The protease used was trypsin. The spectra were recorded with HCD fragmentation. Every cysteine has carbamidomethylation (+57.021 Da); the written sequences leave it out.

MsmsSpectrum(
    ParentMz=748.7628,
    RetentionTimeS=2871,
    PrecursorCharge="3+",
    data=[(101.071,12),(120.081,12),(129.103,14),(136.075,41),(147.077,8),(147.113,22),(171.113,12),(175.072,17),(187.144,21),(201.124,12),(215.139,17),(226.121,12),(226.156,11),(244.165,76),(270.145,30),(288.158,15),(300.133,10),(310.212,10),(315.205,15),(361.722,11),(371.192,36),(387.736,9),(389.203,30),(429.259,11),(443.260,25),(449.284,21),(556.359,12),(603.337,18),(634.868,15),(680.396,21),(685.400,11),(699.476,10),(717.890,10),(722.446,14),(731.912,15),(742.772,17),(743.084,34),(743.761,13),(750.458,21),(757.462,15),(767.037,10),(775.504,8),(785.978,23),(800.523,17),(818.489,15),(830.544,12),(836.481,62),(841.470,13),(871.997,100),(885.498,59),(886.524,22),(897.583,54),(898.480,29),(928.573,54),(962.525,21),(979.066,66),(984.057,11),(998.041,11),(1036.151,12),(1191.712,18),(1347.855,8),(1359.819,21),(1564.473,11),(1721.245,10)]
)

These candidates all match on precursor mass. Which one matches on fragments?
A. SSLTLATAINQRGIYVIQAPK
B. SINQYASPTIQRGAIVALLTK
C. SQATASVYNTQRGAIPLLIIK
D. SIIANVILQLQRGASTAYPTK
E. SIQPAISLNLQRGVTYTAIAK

A, that is, SSLTLATAINQRGIYVIQAPK.

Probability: 99%
Explained peaks: immonium Q (101.071) | y1-18 (129.103) | immonium Y (136.075) | a2 (147.077) | y1 (147.113) | int. GI (171.113) | b2 (175.072) | int. LT-28 (187.144) | int. SL (201.124) | int. LT (215.139) | y2-18 (226.156) | y2 (244.165) | b3-18 (270.145) | b3 (288.158) | y3 (315.205) | b4-18 (371.192) | b4 (389.203) | y4 (443.260) | parent-18(3+) (742.772) | parent-17(3+) (743.084) | y7 (818.489) | y15(2+) (836.481) | y16(2+) (871.997) | y18(2+) (979.066)